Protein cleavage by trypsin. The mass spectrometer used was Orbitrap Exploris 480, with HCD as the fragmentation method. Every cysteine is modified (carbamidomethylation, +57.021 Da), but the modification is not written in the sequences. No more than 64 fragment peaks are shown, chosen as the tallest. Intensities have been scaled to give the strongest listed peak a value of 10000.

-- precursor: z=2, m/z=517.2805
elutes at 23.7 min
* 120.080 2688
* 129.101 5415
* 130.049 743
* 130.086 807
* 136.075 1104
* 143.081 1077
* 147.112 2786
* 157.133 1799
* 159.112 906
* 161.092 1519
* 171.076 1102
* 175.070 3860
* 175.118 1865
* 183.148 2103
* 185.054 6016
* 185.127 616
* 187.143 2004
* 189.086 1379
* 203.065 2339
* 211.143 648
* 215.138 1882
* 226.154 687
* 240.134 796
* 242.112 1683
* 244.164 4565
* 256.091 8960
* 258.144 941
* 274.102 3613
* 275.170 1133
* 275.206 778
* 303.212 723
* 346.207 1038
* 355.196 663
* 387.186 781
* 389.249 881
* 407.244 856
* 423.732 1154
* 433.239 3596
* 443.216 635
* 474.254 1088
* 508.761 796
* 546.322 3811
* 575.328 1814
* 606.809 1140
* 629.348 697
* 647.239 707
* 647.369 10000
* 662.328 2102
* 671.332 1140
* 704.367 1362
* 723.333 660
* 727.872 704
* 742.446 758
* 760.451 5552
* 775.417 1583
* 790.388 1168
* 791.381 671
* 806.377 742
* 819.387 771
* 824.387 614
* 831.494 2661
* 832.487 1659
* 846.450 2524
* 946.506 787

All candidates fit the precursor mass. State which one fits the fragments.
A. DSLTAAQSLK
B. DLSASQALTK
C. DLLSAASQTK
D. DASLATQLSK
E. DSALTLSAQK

Answer: E, DSALTLSAQK. Ion matches (b and y): 4 for A, 3 for B, 1 for C, 5 for D and 11 for E.

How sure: 0.99
Assigned peaks:
y1-H2O	129.101
y1-NH3	130.086
y1	147.112
internal AL-CO	157.133
a2	175.070
b2-H2O	185.054
internal AL	185.127
internal LT-CO	187.143
b2	203.065
internal LT	215.138
b3-H2O	256.091
y2-NH3	258.144
b3	274.102
y2	275.170
y3	346.207
b4	387.186
y8-H2O^2	407.244
y4	433.239
prec-NH3^2	508.761
y5	546.322
y6	647.369
y7-H2O	742.446
y7	760.451
y8	831.494